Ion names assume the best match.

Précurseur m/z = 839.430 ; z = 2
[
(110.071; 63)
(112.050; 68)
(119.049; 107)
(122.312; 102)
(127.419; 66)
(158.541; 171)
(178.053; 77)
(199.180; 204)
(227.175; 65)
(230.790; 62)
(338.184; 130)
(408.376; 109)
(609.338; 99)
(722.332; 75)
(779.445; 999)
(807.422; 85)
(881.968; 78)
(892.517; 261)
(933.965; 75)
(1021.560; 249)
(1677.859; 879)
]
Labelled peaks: b8 (779.445) | b9 (892.517) | y7-CH4SO (722.332) | parent (1677.859) | H immonium (110.071)
Candidates:
1. SLVSAHLALYGM[Oxidation]ELAS | about even, 60%
Neutral mass: 1676.845 Da

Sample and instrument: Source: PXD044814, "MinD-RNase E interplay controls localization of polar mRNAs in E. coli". organism=Escherichia coli. Conditions of this sample: strain: chi1488 (minicell-producing); material: minicells (cell poles); extract: anti-GFP pull-down of MS2-GFP-bound RNA, on-bead tryptic digest. Digestion protease: trypsin. Recorded on Q Exactive Plus. The software merged each recognised isotope cluster into one peak at charge 1.